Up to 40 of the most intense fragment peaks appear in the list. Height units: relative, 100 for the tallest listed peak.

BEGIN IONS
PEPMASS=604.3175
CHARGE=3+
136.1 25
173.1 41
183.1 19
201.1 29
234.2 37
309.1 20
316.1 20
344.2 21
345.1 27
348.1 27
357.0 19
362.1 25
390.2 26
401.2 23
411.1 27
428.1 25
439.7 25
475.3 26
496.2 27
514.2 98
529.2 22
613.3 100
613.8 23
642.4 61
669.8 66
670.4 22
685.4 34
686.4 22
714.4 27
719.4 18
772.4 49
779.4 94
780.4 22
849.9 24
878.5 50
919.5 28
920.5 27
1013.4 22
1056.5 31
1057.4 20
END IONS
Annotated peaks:
136.1,imm. Y
173.1,a2
183.1,b2-H2O
201.1,b2
234.2,y2
344.2,y3-H2O
345.1,y3-NH3
362.1,y3
411.1,b4-H2O
475.3,y4
529.2,y9 2+
685.4,y6
772.4,y7
849.9,y14 2+
919.5,y8
1056.5,y9
1057.4,y9 M+1
Best match: LSLDYYHFSPILQSK
Certainty: secure
PTMs: none
Formula: C86H127N19O24
Intensity explained: 36%
Backbone bonds with an ion: 9 of 14
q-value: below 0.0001
Protein: FAD linked oxidase-like (Tery_3682, Q10YD1)
Protein positions: 33-47
Protein's organism: Trichodesmium erythraeum
Measured neutral mass: 1809.931 Da

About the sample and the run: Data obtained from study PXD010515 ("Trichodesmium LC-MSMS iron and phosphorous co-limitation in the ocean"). In terms of species, the sample is from Trichodesmium erythraeum IMS101. The sample: strain: IMS101. Protease for the digest: trypsin. The peptides were measured on Orbitrap Fusion. Expect fragment mass errors of up to 0.5 m/z.